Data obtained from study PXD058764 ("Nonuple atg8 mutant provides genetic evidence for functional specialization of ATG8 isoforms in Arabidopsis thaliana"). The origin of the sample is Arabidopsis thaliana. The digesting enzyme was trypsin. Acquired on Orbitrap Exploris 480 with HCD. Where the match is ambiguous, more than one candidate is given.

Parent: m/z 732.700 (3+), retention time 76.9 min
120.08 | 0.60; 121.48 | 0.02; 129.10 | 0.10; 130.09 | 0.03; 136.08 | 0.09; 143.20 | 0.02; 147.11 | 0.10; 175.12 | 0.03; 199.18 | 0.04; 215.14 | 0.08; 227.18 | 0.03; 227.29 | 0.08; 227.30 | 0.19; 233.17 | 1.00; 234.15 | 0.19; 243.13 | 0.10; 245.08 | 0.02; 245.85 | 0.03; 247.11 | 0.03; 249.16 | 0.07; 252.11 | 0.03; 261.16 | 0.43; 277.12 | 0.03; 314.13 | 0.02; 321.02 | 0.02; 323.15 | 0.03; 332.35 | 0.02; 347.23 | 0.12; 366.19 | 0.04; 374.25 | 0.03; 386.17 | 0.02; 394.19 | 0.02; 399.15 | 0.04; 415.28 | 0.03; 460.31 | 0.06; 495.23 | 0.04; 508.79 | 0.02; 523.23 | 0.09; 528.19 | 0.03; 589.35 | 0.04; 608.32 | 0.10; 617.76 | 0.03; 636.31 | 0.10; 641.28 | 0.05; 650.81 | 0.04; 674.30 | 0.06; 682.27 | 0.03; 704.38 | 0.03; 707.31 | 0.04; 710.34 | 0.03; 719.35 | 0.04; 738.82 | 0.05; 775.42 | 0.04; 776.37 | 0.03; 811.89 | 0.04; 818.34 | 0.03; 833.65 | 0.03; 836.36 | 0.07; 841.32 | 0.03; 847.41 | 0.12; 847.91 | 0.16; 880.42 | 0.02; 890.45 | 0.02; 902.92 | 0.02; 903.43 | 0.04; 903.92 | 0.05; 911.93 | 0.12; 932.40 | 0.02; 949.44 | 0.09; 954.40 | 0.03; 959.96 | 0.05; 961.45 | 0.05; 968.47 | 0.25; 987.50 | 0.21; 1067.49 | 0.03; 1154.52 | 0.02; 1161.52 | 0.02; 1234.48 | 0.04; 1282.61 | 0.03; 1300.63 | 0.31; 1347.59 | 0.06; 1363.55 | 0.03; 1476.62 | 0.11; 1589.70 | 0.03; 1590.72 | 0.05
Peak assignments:
147.11	y_1 +K
234.15	y_2 +S
347.23	y_3 +L
460.31	y_4 +I
589.35	y_5 +E
704.38	y_6 +D
775.42	y_7 +A
890.45	y_8 +D
987.50	y_9 +P
1300.63	y_12 +PTD
650.81	y_12++
719.35	y_13++ +H
776.37	y_14++ +N
811.89	y_15++ +A
847.41	y_16++ +A
911.93	y_17++ +E
968.47	y_18++ +I
261.16	b_2 +FI
374.25	b_3 +I
129.10	y_1-H2O
130.09	y_1-NH3
1282.61	y_12-H2O
710.34	y_13-H2O++
902.92	y_17-H2O++
959.96	y_18-NH3++
1590.72	b_15-NH3
233.17	a_2
199.18	internal-II-CO
215.14	internal-IE-CO
227.18	internal-II
243.13	internal-IE
245.08	internal-DE
252.11	internal-NH
314.13	internal-PTD
323.15	internal-ANH
386.17	internal-EAAN
394.19	internal-AANH
399.15	internal-DPDA
528.19	internal-PDADE
641.28	internal-PDADEI
120.08	imm F
847.91	y_16++ iso1
903.43	y_17-H2O++ iso1
903.92	y_17-H2O++ iso2
Candidates:
1. FIIEAANHPTDPDADEILSK	very high, 99%
Mods: none
Formula: C97H150N24O34
Bonds covered: 16 of 19
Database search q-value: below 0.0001
Taxon: Arabidopsis thaliana
Observed mass: 2195.078 Da